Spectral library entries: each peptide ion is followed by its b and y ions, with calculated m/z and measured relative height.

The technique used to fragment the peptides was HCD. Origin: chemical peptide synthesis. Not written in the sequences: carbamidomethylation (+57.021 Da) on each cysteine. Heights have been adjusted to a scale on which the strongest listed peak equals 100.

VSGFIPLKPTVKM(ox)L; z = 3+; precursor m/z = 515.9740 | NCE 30
(132.102, 2) <y1>
(187.108, 38) <b2>
(244.129, 3) <b3>
(279.137, 28) <y2>
(352.704, 8) <y6^2>
(391.198, 5) <b4>
(407.232, 13) <y3>
(416.752, 6) <y7^2>
(504.282, 2) <b5>
(506.301, 3) <y4>
(521.820, 100) <y9^2>
(578.362, 23) <y10^2>
(601.334, 1) <b6>
(607.348, 2) <y5>
(651.896, 2) <y11^2>
(680.407, 37) <y12^2>
(704.401, 42) <y6>
(723.923, 69) <y13^2>
(832.496, 9) <y7>
(945.580, 4) <y8>
(1040.614, 5) <b10>
(1042.633, 70) <y9>
(1155.717, 2) <y10>

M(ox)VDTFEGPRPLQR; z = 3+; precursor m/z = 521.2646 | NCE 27
(175.119, 2) <y1>
(247.111, 7) <b2>
(362.138, 2) <b3>
(383.738, 1) <y6^2>
(412.248, 15) <y7^2>
(476.770, 10) <y8^2>
(513.314, 1) <y4>
(550.304, 9) <y9^2>
(600.828, 23) <y10^2>
(658.341, 100) <y11^2>
(707.875, 15) <y12^2>

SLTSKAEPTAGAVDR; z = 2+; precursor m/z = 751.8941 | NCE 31
(175.119, 13) <y1>
(201.123, 15) <b2>
(290.146, 1) <y2>
(302.171, 10) <b3>
(389.203, 6) <b4>
(517.273, 11) <y5>
(557.791, 17) <b12^2>
(588.335, 20) <b6>
(601.312, 18) <y12^2>
(651.836, 27) <y13^2>
(689.358, 6) <y7>
(708.378, 3) <y14^2>
(717.378, 30) <b7>
(786.410, 100) <y8>
(915.453, 42) <y9>
(986.490, 80) <y10>
(1114.585, 13) <y11>
(1201.617, 13) <y12>
(1302.665, 7) <y13>
(1328.669, 3) <b14>

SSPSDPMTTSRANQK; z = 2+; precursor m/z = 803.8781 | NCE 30
(175.071, 3) <b2>
(474.183, 7) <b5>
(567.290, 72) <y10^2>
(624.804, 12) <y11^2>
(668.320, 2) <y12^2>
(703.385, 5) <y6>
(716.846, 100) <y13^2>
(760.362, 9) <y14^2>
(905.480, 10) <y8>
(1036.520, 7) <y9>
(1133.573, 60) <y10>
(1248.600, 5) <y11>
(1335.632, 5) <y12>

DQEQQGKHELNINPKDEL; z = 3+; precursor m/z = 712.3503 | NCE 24
(244.093, 60) <b2>
(373.135, 20) <b3>
(540.739, 60) <b9^2>
(597.281, 40) <b10^2>
(601.319, 80) <y5>
(654.302, 40) <b11^2>
(710.844, 40) <b12^2>
(715.362, 40) <y6>
(753.899, 40) <y13^2>
(767.866, 100) <b13^2>
(817.928, 20) <y14^2>
(828.446, 20) <y7>
(880.440, 40) <b15^2>
(881.958, 20) <y15^2>
(937.953, 40) <b16^2>
(942.489, 40) <y8>
(946.479, 60) <y16^2>

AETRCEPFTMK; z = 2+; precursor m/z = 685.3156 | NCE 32
(147.113, 82) <y1>
(201.087, 15) <b2>
(278.153, 75) <y2>
(302.135, 3) <b3>
(374.158, 10) <b6^2>
(379.201, 44) <y3>
(422.685, 24) <b7^2>
(458.236, 10) <b4>
(496.219, 14) <b8^2>
(526.269, 7) <y4>
(546.743, 26) <b9^2>
(585.276, 73) <y9^2>
(612.263, 2) <b10^2>
(618.266, 7) <b5>
(623.322, 42) <y5>
(649.797, 2) <y10^2>
(747.309, 100) <b6>
(844.362, 8) <b7>
(912.395, 8) <y7>
(991.430, 57) <b8>
(1092.478, 60) <b9>
(1169.544, 6) <y9>
(1223.518, 32) <b10>

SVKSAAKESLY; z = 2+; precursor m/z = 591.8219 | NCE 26
(182.081, 14) <y1>
(187.108, 12) <b2>
(295.165, 6) <y2>
(315.203, 6) <b3>
(401.227, 2) <b8^2>
(402.235, 6) <b4>
(444.743, 4) <b9^2>
(473.272, 7) <b5>
(498.772, 100) <y9^2>
(501.285, 38) <b10^2>
(544.309, 9) <b6>
(548.306, 3) <y10^2>
(639.335, 6) <y5>
(672.404, 5) <b7>
(710.372, 14) <y6>
(781.409, 16) <y7>
(801.446, 7) <b8>
(868.441, 55) <y8>
(888.479, 8) <b9>
(996.536, 23) <y9>
(1001.563, 11) <b10>

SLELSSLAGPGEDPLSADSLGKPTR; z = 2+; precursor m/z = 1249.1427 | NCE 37
(175.119, 8) <y1>
(201.123, 42) <b2>
(276.167, 1) <y2>
(330.166, 49) <b3>
(373.219, 33) <y3>
(443.250, 17) <b4>
(501.314, 5) <y4>
(530.282, 5) <b5>
(558.336, 13) <y5>
(617.314, 3) <b6>
(621.346, 4) <y12^2>
(671.420, 5) <y6>
(730.398, 1) <b7>
(758.452, 58) <y7>
(820.418, 4) <y16^2>
(848.929, 3) <y17^2>
(873.479, 9) <y8>
(884.447, 1) <y18^2>
(944.516, 8) <y9>
(1031.548, 15) <y10>
(1144.632, 3) <y11>
(1241.685, 100) <y12>
(1356.712, 9) <y13>
(1485.754, 2) <y14>
(1542.776, 5) <y15>
(1639.829, 13) <y16>
(1696.850, 15) <y17>
(1767.887, 9) <y18>
(1968.003, 1) <y20>

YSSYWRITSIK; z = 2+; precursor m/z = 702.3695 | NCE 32
(147.113, 100) <y1>
(251.103, 40) <b2>
(260.197, 28) <y2>
(338.135, 8) <b3>
(347.229, 26) <y3>
(422.193, 3) <b6^2>
(448.277, 20) <y4>
(452.274, 3) <y7^2>
(478.735, 2) <b7^2>
(501.198, 2) <b4>
(529.259, 12) <b8^2>
(533.806, 12) <y8^2>
(561.361, 7) <y5>
(572.775, 5) <b9^2>
(577.322, 43) <y9^2>
(620.838, 55) <y10^2>
(717.462, 19) <y6>
(843.378, 21) <b6>
(903.541, 44) <y7>
(956.462, 10) <b7>
(1057.510, 22) <b8>
(1066.604, 29) <y8>
(1144.542, 63) <b9>
(1153.636, 56) <y9>
(1240.668, 44) <y10>
(1257.626, 51) <b10>